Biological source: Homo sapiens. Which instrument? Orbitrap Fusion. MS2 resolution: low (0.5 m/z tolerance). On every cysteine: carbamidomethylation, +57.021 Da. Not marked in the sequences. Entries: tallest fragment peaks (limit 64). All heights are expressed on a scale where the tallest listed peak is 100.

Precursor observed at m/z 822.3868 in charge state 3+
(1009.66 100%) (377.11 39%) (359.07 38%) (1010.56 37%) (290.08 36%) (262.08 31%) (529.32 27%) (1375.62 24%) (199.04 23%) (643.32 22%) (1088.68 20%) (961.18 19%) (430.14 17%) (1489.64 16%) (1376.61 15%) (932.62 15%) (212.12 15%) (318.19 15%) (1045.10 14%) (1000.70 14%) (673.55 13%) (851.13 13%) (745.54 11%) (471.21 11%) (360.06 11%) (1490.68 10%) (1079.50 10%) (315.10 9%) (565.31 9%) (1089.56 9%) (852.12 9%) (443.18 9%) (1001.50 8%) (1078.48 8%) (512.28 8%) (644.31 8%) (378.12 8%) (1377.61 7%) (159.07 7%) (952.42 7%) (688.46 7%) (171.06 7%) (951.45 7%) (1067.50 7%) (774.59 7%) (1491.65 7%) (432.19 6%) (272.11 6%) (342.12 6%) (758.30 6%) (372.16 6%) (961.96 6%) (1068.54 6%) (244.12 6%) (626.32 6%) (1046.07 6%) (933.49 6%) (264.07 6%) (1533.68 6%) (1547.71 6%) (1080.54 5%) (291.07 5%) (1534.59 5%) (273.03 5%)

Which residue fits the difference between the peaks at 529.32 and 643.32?
Peak-to-peak difference 114.00; matches asparagine (N), residue mass 114.04.

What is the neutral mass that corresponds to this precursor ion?
The calculation (m/z − 1.00728) × 3 returns 2464.139 Da.

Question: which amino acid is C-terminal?
Lysine, i.e. K.

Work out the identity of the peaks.
  318.19 y2 +YK[Label:13C(6)15N(2)]
  432.19 y3 +N
  529.32 y4 +P
  643.32 y5 +N
  758.30 y6 +D
  1067.50 y9 +PVI
  1547.71 y12 +WQR[Label:13C(6)15N(4)]
  774.59 y12²⁺
  932.62 y15²⁺ +CGV
  961.18 y16²⁺ +G
  1009.66 y17²⁺ +P
  673.55 y17³⁺
  1045.10 y18²⁺ +A
  1088.68 y19²⁺ +S
  290.08 b2 +CE
  377.11 b3 +S
  512.28 y4-NH3
  626.32 y5-NH3
  1000.70 y17-H2O²⁺
  1079.50 y19-H2O²⁺
  272.11 b2-H2O
  359.07 b3-H2O
  430.14 b4-H2O
  262.08 a2
  159.07 imm(W)
  360.06 b3-H2O isotope
  378.12 b3 isotope
  644.31 y5 isotope

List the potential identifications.
CESAPGCGVWQR[Label:13C(6)15N(4)]PVIDNPNYK[Label:13C(6)15N(2)] - 99%

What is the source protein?
Calnexin (CANX, P27824), residues 360 to 380.